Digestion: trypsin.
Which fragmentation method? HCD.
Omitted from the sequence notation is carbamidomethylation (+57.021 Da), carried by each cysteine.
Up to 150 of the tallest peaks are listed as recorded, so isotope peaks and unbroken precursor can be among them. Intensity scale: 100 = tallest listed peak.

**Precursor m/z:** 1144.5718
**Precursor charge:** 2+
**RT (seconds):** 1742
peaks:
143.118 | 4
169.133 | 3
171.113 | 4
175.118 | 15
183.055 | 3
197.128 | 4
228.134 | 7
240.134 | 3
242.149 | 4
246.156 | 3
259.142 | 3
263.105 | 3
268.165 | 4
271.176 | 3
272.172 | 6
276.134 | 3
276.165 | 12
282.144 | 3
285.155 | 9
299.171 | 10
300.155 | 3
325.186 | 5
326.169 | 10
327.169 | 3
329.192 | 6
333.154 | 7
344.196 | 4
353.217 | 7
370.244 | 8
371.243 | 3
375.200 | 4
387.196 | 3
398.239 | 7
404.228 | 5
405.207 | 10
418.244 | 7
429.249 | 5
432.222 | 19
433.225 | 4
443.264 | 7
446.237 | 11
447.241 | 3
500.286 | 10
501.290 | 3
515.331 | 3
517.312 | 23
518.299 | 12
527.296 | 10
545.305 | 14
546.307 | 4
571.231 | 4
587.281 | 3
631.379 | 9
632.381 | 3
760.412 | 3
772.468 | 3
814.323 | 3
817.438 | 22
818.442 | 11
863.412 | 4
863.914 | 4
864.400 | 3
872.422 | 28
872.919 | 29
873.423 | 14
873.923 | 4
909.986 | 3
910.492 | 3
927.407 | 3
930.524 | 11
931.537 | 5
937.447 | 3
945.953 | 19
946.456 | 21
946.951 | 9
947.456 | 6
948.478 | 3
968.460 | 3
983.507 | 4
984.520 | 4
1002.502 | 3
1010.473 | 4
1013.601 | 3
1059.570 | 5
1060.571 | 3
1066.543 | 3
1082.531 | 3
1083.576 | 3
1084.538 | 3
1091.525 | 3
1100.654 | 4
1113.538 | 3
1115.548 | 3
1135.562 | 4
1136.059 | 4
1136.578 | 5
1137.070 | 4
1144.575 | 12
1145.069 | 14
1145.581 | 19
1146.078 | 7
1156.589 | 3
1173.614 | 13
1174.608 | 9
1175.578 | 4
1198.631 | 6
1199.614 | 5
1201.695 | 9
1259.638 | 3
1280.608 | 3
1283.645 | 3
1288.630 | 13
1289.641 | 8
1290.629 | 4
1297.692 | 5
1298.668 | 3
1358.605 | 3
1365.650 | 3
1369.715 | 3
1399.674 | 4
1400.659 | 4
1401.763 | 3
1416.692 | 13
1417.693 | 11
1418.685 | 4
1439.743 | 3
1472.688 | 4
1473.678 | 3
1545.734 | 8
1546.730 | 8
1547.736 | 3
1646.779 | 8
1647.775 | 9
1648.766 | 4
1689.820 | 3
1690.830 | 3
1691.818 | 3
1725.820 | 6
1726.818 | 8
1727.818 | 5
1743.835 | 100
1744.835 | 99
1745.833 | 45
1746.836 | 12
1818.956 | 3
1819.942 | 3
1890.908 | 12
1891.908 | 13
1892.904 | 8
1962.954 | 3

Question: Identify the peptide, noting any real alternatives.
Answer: VGIGAFPTEQDNEIGELLQ(+0.98)TR
Estimated confidence: 0.99

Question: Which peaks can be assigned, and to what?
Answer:
m/z 175.12: y1
m/z 276.17: y2
m/z 405.21: y3
m/z 518.30: y4
m/z 631.38: y5
m/z 760.41: y6
m/z 817.44: y7
m/z 930.52: y8
m/z 1059.57: y9
m/z 1173.61: y10
m/z 1288.63: y11
m/z 1416.69: y12
m/z 1545.73: y13
m/z 1646.78: y14
m/z 1743.84: y15
m/z 872.42: y15++
m/z 1890.91: y16
m/z 945.95: y16++
m/z 398.24: b5
m/z 545.31: b6
m/z 1115.55: b11
m/z 1358.61: b13
m/z 259.14: y2-NH3
m/z 387.20: y3-H2O
m/z 500.29: y4-H2O
m/z 1156.59: y10-NH3
m/z 1399.67: y12-NH3
m/z 1725.82: y15-H2O
m/z 1726.82: y15-NH3
m/z 863.41: y15-H2O++
m/z 937.45: y16-NH3++
m/z 527.30: b6-H2O
m/z 370.24: a5
m/z 517.31: a6
m/z 1135.56: p-H2O++
m/z 1144.58: p++
m/z 143.12: int(GI-CO)
m/z 171.11: int(GI)
m/z 228.13: int(GIG)
m/z 242.15: int(IGA)
m/z 276.13: int(GAF)
m/z 282.14: int(EIG-H2O)
m/z 299.17: int(GIGA)
m/z 300.16: int(EIG)
m/z 571.23: int(PTEQD)
m/z 501.29: y4-H2O isotope
m/z 546.31: b6 isotope
m/z 632.38: y5 isotope
m/z 818.44: y7 isotope
m/z 863.91: y15-H2O++ isotope
m/z 872.92: y15++ isotope
m/z 873.42: y15++ 2nd isotope
m/z 873.92: y15++ 3rd isotope
m/z 946.46: y16++ isotope
m/z 946.95: y16++ 2nd isotope
m/z 947.46: y16++ 3rd isotope
m/z 1060.57: y9 isotope
m/z 1136.06: p-H2O++ isotope
m/z 1145.07: p++ isotope
m/z 1145.58: p++ 2nd isotope
m/z 1146.08: p++ 3rd isotope
m/z 1174.61: y10 isotope
m/z 1289.64: y11 isotope
m/z 1417.69: y12 isotope
m/z 1418.69: y12 2nd isotope
m/z 1546.73: y13 isotope
m/z 1547.74: y13 2nd isotope
m/z 1647.78: y14 isotope
m/z 1648.77: y14 2nd isotope
m/z 1727.82: y15-NH3 isotope
m/z 1744.84: y15 isotope
m/z 1745.83: y15 2nd isotope
m/z 1746.84: y15 3rd isotope
m/z 1891.91: y16 isotope
m/z 1892.90: y16 2nd isotope

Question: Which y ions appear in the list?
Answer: y1, y2, y3, y4, y5, y6, y7, y8, y9, y10, y11, y12, y13, y14, y15 and y16.

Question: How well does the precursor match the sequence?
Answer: theoretical_mz=1144.5739; error=-1.8 ppm.